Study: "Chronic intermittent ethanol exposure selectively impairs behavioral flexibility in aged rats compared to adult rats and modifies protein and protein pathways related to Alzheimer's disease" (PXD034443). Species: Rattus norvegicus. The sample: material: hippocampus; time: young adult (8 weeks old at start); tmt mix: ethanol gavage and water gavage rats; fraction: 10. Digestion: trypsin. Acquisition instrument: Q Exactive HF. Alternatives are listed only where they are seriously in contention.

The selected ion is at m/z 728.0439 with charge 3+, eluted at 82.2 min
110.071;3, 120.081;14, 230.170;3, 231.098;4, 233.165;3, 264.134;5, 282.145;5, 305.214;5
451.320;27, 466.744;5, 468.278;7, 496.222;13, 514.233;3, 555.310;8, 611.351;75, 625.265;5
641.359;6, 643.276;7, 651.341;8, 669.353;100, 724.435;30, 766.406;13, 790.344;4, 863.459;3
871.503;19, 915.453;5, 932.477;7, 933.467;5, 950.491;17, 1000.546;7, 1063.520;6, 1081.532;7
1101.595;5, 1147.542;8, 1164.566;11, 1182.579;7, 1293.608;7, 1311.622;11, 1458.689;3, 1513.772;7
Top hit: [+304.2071]-YSNPPSMTEFLC[+57.0215]K[+304.2071]
Confidence: very strong, 99%
Lower-ranked matches: none close
Modified residues: a TMTpro tag on the N-terminus, carbamidomethylation on C12 and a TMTpro tag on K13 | Theoretical neutral mass: 2181.1095 Da | Precursor mass error: +0.1 ppm | Explained intensity: 90% | Cleavages seen: 12 of 12 | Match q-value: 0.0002 | Protein match: 1-acylglycerol-3-phosphate O-acyltransferase 5 (Agpat5, A0ABK0M2Y8) | Precursor neutral mass: 2181.110 Da
Fragment matches:
110.071;3 ?, 120.081;14 Imm-F, 230.170;3 ?, 231.098;4 int TE, 233.165;3 ?, 264.134;5 int PPS-H2O, 282.145;5 int PPS, 305.214;5 tag ion
451.320;27 y1, 466.744;5 ?, 468.278;7 b1, 496.222;13 ?, 514.233;3 int PPSMT, 555.310;8 b2, 611.351;75 y2, 625.265;5 ?
641.359;6 a3, 643.276;7 int PPSMTE, 651.341;8 b3-H2O, 669.353;100 b3, 724.435;30 y3, 766.406;13 b4, 790.344;4 ?, 863.459;3 b5
871.503;19 y4, 915.453;5 ?, 932.477;7 b6-H2O, 933.467;5 b6-NH3, 950.491;17 b6, 1000.546;7 y5, 1063.520;6 b7-H2O, 1081.532;7 b7
1101.595;5 y6, 1147.542;8 ?, 1164.566;11 b8-H2O, 1182.579;7 b8, 1293.608;7 b9-H2O, 1311.622;11 b9, 1458.689;3 b10, 1513.772;7 y10